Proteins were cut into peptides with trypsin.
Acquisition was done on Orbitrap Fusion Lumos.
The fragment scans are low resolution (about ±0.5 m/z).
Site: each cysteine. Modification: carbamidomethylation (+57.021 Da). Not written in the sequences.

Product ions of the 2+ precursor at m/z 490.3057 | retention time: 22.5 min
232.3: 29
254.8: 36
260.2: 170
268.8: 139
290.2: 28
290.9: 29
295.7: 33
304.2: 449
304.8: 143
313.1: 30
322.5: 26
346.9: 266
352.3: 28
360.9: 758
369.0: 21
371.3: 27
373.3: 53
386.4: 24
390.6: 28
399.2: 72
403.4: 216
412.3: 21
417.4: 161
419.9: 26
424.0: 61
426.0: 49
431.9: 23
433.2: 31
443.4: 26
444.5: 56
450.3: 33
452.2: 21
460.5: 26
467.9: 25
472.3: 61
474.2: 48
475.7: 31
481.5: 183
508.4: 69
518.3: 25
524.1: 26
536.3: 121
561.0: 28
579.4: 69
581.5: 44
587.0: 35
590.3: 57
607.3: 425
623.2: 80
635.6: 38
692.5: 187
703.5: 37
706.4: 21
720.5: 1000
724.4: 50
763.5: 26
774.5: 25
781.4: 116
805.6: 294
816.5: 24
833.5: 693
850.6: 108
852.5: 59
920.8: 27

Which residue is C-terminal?
K, lysine.

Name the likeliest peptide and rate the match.
RLEHALIK (confident, 99%)

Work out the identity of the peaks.
  260.2 y2
  268.8 b4++
  304.2 b5++
  346.9 y6-H2O++
  360.9 b6++
  371.3 a3
  373.3 y3
  403.4 y7-H2O++
  417.4 b7++
  481.5 prec-H2O++
  518.3 b4-H2O
  536.3 b4
  579.4 a5
  581.5 y5
  590.3 b5-NH3
  607.3 b5
  692.5 y6-H2O or a6
  720.5 b6
  805.6 y7-H2O or a7
  816.5 b7-NH3
  833.5 b7